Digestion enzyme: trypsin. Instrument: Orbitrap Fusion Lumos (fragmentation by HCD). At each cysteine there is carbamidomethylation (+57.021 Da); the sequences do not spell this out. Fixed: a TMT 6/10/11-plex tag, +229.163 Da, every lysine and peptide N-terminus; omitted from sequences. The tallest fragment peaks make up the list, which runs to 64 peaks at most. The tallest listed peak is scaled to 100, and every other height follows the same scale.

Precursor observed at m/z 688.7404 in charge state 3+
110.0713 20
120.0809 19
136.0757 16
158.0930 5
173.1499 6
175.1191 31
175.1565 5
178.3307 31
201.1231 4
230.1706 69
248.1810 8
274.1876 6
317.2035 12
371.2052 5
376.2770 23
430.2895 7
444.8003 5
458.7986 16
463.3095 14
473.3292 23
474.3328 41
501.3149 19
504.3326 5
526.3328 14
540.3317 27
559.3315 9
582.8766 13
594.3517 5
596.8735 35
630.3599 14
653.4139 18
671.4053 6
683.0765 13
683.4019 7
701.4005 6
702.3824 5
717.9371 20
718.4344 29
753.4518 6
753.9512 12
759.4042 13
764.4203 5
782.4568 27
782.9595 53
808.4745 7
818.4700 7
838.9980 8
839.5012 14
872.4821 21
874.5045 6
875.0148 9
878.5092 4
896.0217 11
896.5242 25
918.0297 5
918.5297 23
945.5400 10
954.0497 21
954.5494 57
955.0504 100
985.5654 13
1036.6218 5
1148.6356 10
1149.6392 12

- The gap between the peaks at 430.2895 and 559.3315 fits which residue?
  Delta = 129.0420; match: glutamate (E) (residue mass 129.0426).

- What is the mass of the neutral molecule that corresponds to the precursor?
  (m/z − 1.00728) × 3 = 2063.199 Da.

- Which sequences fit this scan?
  SLEKYIIEELNVR
Estimated probability: 99%

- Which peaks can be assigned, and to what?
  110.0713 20 ?
120.0809 19 ?
136.0757 16 imm(Y)
158.0930 5 y1-NH3
173.1499 6 ?
175.1191 31 y1
175.1565 5 ?
178.3307 31 ?
201.1231 4 ?
230.1706 69 cleaved tag
248.1810 8 ?
274.1876 6 y2
317.2035 12 b1
371.2052 5 y3-NH3
376.2770 23 ?
430.2895 7 b2
444.8003 5 ?
458.7986 16 b4++
463.3095 14 ?
473.3292 23 ?
474.3328 41 ?
501.3149 19 y4
504.3326 5 ?
526.3328 14 ?
540.3317 27 b5++
559.3315 9 b3
582.8766 13 ?
594.3517 5 ?
596.8735 35 b6++
630.3599 14 y5
653.4139 18 b7++
671.4053 6 ?
683.0765 13 parent-NH3+++
683.4019 7 ?
701.4005 6 ?
702.3824 5 ?
717.9371 20 b8++
718.4344 29 b8++ iso1
753.4518 6 y10++
753.9512 12 ?
759.4042 13 y6
764.4203 5 ?
782.4568 27 b9++
782.9595 53 ?
808.4745 7 ?
818.4700 7 ?
838.9980 8 b10++
839.5012 14 b10++ iso1
872.4821 21 y7
874.5045 6 y12++
875.0148 9 ?
878.5092 4 ?
896.0217 11 b11++
896.5242 25 ?
918.0297 5 ?
918.5297 23 ?
945.5400 10 ?
954.0497 21 ?
954.5494 57 ?
955.0504 100 ?
985.5654 13 y8
1036.6218 5 ?
1148.6356 10 y9
1149.6392 12 y9 iso1

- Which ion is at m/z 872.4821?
  m/z 872.4821 is identified as y7, representing the last 7 residues (IEELNVR), charge 1+.